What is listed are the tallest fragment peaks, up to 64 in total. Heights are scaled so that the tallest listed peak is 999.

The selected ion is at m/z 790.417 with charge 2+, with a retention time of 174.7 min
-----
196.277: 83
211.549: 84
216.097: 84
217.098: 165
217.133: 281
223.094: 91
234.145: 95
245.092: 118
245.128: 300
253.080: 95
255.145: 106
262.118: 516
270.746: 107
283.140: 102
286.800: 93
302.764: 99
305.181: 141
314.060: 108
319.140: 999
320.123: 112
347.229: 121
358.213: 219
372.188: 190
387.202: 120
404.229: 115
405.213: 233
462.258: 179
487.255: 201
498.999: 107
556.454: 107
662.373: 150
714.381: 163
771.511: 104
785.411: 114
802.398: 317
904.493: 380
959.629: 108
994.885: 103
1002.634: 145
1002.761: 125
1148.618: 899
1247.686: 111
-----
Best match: FNGLPFLESIDLSK [90%]
Modifications: none; Molecular formula: C74H114N16O22; Calculated monoisotopic mass: 1578.8294 Da; Share of listed intensity explained: 57%; Bond coverage: 8 of 13; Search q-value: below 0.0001; Protein match: DNA-directed RNA polymerase subunit beta (rpoB, Q8KG15); Taxon: Chlorobaculum tepidum; Neutral mass: 1578.819 Da; Residues whose order the peaks leave open: F1-N2, P5-F6, L7-E8, S9-I10, S13-K14
Ion assignments:
-----
196.277: 83 = unknown
211.549: 84 = unknown
216.097: 84 = unknown
217.098: 165 = unknown
217.133: 281 = int. PF-CO
223.094: 91 = unknown
234.145: 95 = y2
245.092: 118 = b2-NH3
245.128: 300 = int. PF
253.080: 95 = unknown
255.145: 106 = unknown
262.118: 516 = b2
270.746: 107 = unknown
283.140: 102 = unknown
286.800: 93 = unknown
302.764: 99 = unknown
305.181: 141 = unknown
314.060: 108 = unknown
319.140: 999 = b3
320.123: 112 = unknown
347.229: 121 = y3
358.213: 219 = int. LPF
372.188: 190 = unknown
387.202: 120 = y7-H2O 2+
404.229: 115 = unknown
405.213: 233 = unknown
462.258: 179 = y4
487.255: 201 = int. PFLE
498.999: 107 = unknown
556.454: 107 = unknown
662.373: 150 = y6
714.381: 163 = unknown
771.511: 104 = unknown
785.411: 114 = unknown
802.398: 317 = unknown
904.493: 380 = y8
959.629: 108 = unknown
994.885: 103 = unknown
1002.634: 145 = unknown
1002.761: 125 = unknown
1148.618: 899 = y10
1247.686: 111 = unknown
-----

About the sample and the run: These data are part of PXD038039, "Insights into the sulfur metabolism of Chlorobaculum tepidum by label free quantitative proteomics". The sample was obtained from Chlorobaculum tepidum TLS. Sample conditions: material: whole cell lysate; time: 40 hours post incubation. The sample was digested using trypsin. Tandem mass spectra were obtained by HCD.